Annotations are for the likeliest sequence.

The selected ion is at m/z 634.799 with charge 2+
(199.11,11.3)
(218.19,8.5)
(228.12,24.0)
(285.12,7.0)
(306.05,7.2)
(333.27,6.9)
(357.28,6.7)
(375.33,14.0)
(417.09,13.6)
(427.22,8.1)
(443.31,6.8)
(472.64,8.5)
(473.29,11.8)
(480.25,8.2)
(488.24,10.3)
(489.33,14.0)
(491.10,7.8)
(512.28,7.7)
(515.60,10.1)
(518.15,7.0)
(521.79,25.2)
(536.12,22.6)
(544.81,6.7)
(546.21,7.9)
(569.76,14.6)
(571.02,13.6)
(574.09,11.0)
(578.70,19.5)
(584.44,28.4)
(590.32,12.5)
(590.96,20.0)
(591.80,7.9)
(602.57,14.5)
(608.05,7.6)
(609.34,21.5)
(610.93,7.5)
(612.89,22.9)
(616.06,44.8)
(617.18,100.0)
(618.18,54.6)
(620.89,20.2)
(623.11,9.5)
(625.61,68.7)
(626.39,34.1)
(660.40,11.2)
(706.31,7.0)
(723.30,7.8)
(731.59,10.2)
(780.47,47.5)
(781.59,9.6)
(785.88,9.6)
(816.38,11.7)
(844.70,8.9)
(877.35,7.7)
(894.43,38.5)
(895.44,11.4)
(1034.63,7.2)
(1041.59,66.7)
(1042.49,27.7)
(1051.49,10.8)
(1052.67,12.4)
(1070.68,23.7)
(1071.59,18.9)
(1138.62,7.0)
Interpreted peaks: [(218.19, "y2"), (228.12, "b2"), (333.27, "y3"), (357.28, "b3-H2O"), (375.33, "b3"), (480.25, "y4"), (489.33, "b4"), (512.28, "y9-H2O++"), (546.21, "b5"), (609.34, "y5"), (625.61, "precursor-H2O++"), (660.40, "b6"), (706.31, "y6-NH3"), (723.30, "y6"), (780.47, "y7"), (781.59, "y7 13C"), (877.35, "y8-NH3"), (894.43, "y8"), (895.44, "y8 13C"), (1034.63, "b9-NH3"), (1041.59, "y9"), (1042.49, "y9 13C"), (1051.49, "b9"), (1138.62, "y10-NH3")]
Match: INFNGNEFDAK [0.99]
Formula: C56H81N15O19
Calculated monoisotopic mass: 1267.5833 Da
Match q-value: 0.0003
Protein match: Phosphocarrier protein (SAMN02745229_00589, A0A1M5TPZ2)
Protein positions: 35-45
Residues whose order the peaks leave open: I1-N2, A10-K11

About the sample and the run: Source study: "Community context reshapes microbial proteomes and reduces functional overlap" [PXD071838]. Enzymatic digestion was performed using trypsin. Fragmented by CID. Low-resolution MS/MS; allow 0.5 m/z on fragment masses.